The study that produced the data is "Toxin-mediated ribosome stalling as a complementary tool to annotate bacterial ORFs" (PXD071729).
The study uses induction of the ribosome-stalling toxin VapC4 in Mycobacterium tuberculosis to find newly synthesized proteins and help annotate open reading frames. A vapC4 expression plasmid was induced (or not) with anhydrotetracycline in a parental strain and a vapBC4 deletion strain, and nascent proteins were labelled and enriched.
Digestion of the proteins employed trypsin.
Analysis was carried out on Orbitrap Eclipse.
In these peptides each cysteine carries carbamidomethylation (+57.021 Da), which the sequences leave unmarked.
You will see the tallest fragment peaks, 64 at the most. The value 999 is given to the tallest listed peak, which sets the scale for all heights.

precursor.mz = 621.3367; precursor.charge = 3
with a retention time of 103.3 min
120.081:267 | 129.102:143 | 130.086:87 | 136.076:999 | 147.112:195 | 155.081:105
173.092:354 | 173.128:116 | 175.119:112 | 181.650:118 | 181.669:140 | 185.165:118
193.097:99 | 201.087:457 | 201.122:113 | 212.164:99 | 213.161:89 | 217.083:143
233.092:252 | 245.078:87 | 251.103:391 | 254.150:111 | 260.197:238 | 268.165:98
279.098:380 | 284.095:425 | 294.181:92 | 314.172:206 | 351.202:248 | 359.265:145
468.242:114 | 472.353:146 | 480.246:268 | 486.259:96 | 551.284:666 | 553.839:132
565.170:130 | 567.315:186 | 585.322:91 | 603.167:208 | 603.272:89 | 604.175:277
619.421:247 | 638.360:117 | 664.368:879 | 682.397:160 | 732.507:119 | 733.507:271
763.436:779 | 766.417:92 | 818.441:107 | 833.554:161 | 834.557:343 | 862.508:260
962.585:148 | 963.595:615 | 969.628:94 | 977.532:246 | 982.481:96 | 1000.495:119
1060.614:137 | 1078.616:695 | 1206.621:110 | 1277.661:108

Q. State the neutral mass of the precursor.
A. Evaluating 3 × (m/z − 1.00728) gives 1860.988 Da.

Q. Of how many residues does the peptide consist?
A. It has 19 residues.

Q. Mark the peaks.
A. y1 +K (147.11), y2 +F (294.18), y3 +G (351.20), y4 +E (480.25), y5 +A (551.28), y6 +L (664.37), y7 +V (763.44), y8 +V (862.51), y9 +D (977.53), y13 (1277.66), b2 +AE (201.09), b3 +L (314.17), b5 +AT (486.26), b6 +V (585.32), b11 (1000.50), y1-18 (129.10), y1-17 (130.09), b5-18 (468.24), b6-18 (567.32), b7-18 (638.36), b9-18 (766.42), b11-18 (982.48), a2 (173.09), int TV-28 (173.13), int VL-28 (185.17), int TV (201.12), int VL (213.16), int TD (217.08), imm. F (120.08)

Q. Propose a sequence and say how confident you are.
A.
- AELATVAGATDVVLAEGFK [0.99]
Probably co-isolated: YDETLFLVLK, charge 2, m/z 620.85; its peaks: y2 (260.20), b2 (279.10), y3 (359.27), y4 (472.35), y5 (619.42), y6 (732.51), y7 (833.55)